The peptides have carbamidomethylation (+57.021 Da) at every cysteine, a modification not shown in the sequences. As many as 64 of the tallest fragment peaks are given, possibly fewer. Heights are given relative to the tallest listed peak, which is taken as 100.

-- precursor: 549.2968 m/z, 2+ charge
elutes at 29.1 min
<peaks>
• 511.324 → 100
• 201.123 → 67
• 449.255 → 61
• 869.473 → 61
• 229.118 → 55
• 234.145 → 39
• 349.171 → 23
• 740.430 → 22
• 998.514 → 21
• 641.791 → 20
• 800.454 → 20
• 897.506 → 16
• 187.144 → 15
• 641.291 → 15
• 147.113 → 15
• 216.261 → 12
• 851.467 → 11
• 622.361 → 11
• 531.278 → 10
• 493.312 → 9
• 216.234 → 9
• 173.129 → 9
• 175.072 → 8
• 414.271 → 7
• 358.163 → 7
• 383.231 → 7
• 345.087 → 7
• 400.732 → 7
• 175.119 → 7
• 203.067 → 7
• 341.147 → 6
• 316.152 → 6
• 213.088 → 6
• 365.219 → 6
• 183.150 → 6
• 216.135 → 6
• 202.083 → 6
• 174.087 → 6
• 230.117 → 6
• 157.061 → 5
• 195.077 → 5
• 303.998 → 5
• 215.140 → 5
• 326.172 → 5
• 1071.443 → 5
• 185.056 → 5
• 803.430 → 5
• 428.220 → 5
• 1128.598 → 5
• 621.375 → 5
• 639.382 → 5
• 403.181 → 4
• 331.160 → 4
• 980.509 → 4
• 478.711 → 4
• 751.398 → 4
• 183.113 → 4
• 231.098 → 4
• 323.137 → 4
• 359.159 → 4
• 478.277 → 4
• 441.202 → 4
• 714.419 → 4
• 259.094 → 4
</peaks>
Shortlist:
#1 VEETQPPGIK | 99%
Monoisotopic mass: 1096.5764 Da
Cleavages seen: 7 of 9
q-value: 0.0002
From protein: Transport and Golgi organization protein 1 homolog (MIA3, Q0VC16)
Location: 364-373
Taxon: Bos taurus
Residues whose order the peaks leave open: P7-I9
Fragment assignments: 147.11 is y1 | 201.12 is a2 | 213.09 is int ET-H2O | 229.12 is b2 | 231.10 is int ET | 259.09 is int EE | 341.15 is int ETQ-H2O | 358.16 is b3 | 359.16 is int ETQ | 365.22 is int PPGI | 414.27 is y4 | 441.20 is b4-H2O | 511.32 is y5 | 622.36 is y6-NH3 | 639.38 is y6 | 740.43 is y7 | 851.47 is y8-H2O | 869.47 is y8 | 980.51 is y9-H2O | 998.51 is y9

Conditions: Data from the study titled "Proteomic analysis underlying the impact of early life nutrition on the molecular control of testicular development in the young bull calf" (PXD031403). organism=Bos taurus. Experimental condition: material: testes parenchyma. Protease for the digest: trypsin. The instrument was Q Exactive, and the fragmentation method was HCD.